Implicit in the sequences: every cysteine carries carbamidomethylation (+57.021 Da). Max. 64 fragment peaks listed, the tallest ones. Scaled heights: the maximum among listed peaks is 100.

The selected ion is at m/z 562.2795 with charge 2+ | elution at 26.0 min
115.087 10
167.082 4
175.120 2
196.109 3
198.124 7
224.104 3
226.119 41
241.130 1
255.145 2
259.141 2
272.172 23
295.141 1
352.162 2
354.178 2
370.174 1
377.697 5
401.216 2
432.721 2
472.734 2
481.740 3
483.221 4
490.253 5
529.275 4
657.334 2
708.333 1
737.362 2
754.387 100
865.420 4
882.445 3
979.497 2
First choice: GSPQPQQEPR
Chance of being right: 0.99
Elemental formula: C46H74N16O17 | Calculated monoisotopic mass: 1122.5418 Da | Error: +2.4 ppm | Protein: Protein transport protein Sec16B (SEC16B, Q96JE7) | Protein positions: 54-63
What each peak is:
y1: 175.12
internal-PQ-CO: 198.12
b3-H2O: 224.10
internal-PQ: 226.12
y2-NH3: 255.15
y2: 272.17
b4-H2O: 352.16
internal-QPQ: 354.18
b4: 370.17
y6++: 377.70
y3: 401.22
y7-H2O++: 432.72
y8-NH3++: 481.74
internal-PQQE: 483.22
y8++: 490.25
y4: 529.28
y5: 657.33
internal-PQPQQE: 708.33
y6-NH3: 737.36
y6: 754.39
y7-NH3: 865.42
y7: 882.45
y8: 979.50

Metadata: Species of origin: Homo sapiens. Proteins were subjected to digestion with trypsin. MS/MS fragmentation: HCD.